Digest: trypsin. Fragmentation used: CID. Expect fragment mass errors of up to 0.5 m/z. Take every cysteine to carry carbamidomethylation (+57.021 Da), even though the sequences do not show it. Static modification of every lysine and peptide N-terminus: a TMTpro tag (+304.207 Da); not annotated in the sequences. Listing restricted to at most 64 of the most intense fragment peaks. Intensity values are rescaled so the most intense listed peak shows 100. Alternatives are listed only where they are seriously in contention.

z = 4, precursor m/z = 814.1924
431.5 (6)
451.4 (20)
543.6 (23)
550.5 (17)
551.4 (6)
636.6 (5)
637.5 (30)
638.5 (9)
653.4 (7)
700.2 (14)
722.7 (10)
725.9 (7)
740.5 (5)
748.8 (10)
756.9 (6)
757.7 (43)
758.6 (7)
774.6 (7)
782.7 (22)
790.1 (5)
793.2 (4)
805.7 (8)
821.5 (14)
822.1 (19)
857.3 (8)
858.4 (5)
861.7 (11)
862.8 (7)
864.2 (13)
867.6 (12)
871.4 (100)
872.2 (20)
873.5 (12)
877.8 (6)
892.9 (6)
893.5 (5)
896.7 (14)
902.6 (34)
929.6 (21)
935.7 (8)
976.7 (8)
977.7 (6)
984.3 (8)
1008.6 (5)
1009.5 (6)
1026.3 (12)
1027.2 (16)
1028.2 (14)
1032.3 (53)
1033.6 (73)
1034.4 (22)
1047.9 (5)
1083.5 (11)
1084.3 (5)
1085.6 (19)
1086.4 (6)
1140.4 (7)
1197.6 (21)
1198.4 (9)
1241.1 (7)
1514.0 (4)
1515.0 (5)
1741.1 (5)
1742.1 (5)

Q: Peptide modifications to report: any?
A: Nope.

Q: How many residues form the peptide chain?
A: Its length is 21 residues.

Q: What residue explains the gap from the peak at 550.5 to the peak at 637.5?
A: The peaks are 87.0 apart, matching serine (S) with residue mass 87.0.

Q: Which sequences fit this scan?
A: TCSKPSENEVPQQAIDSHSVK
Chance of being right: 99%
Lower-ranked matches: none

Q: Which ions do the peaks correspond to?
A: y1 +K = 451.4, y2 +V = 550.5, y3 +S = 637.5, y4 +H = 774.6, y5 +S = 861.7, y5++ = 431.5, y6 +D = 976.7, y11 = 1514.0, y11++ = 757.7, b3 +TCS = 653.4, b4++ +K = 543.6, b9++ = 821.5, b10 +V = 1741.1, b13++ +PQQ = 1047.9, b14++ +A = 1083.5, b16++ +ID = 1197.6, b18+++ +SH = 873.5, b19+++ +S = 902.6, b7++ or y10-H2O++ = 700.2, b10++ or y13++ = 871.4, b4 or y17++ = 1085.6, y2 iso1 = 551.4, y3 iso1 = 638.5, y5 iso1 = 862.8, y6 iso1 = 977.7

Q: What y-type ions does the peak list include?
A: y1, y2, y3, y4, y5, y6 and y11.